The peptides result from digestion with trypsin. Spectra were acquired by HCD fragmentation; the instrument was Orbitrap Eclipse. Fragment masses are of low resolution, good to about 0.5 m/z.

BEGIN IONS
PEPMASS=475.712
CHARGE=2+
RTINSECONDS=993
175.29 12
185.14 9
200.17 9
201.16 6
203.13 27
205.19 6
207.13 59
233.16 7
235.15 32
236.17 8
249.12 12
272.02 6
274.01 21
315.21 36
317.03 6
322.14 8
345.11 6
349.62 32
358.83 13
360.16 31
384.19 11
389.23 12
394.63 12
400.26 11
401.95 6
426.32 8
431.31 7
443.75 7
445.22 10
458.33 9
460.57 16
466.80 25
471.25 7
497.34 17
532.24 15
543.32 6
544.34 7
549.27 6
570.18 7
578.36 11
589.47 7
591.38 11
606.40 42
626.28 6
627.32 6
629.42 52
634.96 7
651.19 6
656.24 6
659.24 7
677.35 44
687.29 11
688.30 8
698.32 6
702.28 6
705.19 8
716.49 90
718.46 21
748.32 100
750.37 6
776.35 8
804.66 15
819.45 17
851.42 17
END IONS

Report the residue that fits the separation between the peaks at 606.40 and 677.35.
The separation is 70.95, consistent with alanine (A) at residue mass 71.04.

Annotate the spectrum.
175.29 = y1; 185.14 = b2-H2O; 203.13 = b2; 274.01 = b3; 345.11 = b4; 360.16 = y3; 458.33 = b5-H2O or y4-NH3; 466.80 = p-H2O²⁺; 591.38 = b6; 606.40 = y5; 659.24 = y6-H2O; 677.35 = y6; 748.32 = y7; 776.35 = b8

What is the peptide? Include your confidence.
AMAAMDGQR, 0.95